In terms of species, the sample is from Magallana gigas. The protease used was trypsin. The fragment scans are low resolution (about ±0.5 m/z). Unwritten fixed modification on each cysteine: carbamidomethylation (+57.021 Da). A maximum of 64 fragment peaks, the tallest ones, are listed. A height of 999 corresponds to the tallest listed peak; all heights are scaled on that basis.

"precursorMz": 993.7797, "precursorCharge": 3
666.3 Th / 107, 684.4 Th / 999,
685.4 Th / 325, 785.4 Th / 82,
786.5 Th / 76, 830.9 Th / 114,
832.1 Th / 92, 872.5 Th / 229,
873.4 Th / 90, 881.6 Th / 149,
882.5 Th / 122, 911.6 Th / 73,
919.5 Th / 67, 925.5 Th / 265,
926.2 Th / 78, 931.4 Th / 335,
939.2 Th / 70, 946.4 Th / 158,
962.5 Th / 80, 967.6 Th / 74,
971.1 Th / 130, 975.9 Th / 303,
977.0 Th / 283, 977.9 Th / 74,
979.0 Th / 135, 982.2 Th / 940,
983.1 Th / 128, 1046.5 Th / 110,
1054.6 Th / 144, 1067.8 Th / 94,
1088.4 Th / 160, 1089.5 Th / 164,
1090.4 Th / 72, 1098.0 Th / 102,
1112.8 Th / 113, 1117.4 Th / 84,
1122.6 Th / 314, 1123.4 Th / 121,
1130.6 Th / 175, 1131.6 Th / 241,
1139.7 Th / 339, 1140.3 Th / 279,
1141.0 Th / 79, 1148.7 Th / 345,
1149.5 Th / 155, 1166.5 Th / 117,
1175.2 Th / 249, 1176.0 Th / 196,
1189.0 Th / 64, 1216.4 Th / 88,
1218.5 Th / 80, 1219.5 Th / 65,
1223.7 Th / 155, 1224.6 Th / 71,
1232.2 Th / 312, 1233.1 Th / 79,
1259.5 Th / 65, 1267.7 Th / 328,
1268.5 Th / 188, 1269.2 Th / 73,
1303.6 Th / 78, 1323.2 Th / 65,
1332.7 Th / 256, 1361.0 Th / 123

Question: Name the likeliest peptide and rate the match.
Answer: STQEANSQENETKDNSQTDSTPPTEIK 0.99

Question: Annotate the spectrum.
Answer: y6-H2O+ = 666.3, y6+ = 684.4, y6+ isotope = 685.4, y7+ = 785.4, y15++ = 830.9, y8+ = 872.5, y8+ isotope = 873.4, y16++ = 881.6, y25+++ = 931.4, b17++ or y17++ = 946.4, b19++ = 1054.6, y19++ = 1067.8, y10+ = 1088.4, b10+ = 1089.5, b10+ isotope = 1090.4, b20++ = 1098.0, y20++ = 1131.6, b21-H2O++ = 1139.7, b21++ = 1148.7, y21++ = 1175.2, y11+ = 1216.4, b11+ = 1218.5, b11+ isotope = 1219.5, y22++ = 1232.2, y23++ = 1267.7, y12+ = 1303.6, y24-H2O++ = 1323.2, b25++ = 1361.0

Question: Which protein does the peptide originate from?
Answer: Mitochondria-eating protein C-terminal domain-containing protein (CGI_10002917, K1QK25), residues 269 to 295.

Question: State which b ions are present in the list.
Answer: b10, b11, b19, b20, b21 and b25.